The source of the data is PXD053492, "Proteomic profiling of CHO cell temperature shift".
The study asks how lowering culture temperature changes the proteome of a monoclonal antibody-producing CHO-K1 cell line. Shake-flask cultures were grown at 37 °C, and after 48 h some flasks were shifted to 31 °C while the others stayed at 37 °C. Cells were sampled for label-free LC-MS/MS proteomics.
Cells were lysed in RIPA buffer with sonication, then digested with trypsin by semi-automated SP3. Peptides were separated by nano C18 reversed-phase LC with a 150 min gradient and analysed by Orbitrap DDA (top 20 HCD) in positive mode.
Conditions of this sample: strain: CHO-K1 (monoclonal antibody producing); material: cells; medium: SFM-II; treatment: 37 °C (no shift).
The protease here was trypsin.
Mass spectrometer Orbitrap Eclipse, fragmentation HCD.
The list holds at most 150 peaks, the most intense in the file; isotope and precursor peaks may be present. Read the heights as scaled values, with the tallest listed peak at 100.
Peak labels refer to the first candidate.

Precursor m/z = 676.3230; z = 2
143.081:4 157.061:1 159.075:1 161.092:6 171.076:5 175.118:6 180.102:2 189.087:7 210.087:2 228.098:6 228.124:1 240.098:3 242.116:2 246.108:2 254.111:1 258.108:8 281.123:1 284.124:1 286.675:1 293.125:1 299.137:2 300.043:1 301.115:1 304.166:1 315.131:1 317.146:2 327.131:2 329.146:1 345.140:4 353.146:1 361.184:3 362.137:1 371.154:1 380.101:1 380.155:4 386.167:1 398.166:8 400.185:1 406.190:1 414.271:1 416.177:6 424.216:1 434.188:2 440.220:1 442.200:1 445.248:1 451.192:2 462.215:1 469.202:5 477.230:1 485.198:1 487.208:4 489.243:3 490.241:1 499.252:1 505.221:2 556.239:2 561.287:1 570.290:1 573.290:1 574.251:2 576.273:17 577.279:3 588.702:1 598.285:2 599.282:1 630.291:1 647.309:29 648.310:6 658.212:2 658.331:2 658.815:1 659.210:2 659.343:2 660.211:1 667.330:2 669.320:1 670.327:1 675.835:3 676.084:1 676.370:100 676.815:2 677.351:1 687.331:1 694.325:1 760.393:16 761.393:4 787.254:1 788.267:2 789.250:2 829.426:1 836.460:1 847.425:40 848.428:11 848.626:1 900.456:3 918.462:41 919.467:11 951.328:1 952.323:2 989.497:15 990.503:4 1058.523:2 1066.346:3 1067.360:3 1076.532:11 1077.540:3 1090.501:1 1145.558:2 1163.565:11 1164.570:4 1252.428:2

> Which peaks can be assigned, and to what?
175.118 = y1 +R, 361.184 = y3 +GE, 489.243 = y4 +Q, 576.273 = y5 +S, 647.309 = y6 +A, 760.393 = y7 +L, 847.425 = y8 +S, 424.216 = y8²⁺, 918.462 = y9 +A, 989.497 = y10 +A, 1076.532 = y11 +S, 1163.565 = y12 +S, 189.087 = b2 +ST, 434.188 = b5 +SSA, 505.221 = b6 +A, 900.456 = y9-H2O, 1058.523 = y11-H2O, 1145.558 = y12-H2O, 171.076 = b2-H2O, 258.108 = b3-H2O, 345.140 = b4-H2O, 416.177 = b5-H2O, 574.251 = b7-H2O, 687.331 = b8-H2O, 161.092 = a2, 406.190 = a5, 477.230 = a6, 143.081 = int(AA), 159.075 = int(SA), 228.098 = int(SSA-H2O), 246.108 = int(SSA), 315.131 = int(QGE), 317.146 = int(SSAA), 490.241 = y4 iso1, 577.279 = y5 iso1, 648.310 = y6 iso1, 761.393 = y7 iso1, 848.428 = y8 iso1, 919.467 = y9 iso1, 990.503 = y10 iso1, 1077.540 = y11 iso1, 1164.570 = y12 iso1

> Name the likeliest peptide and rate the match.
STSSAASLASQGER
How sure: secure, 99%
Could also be: n/a

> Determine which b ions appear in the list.
b2, b5 and b6.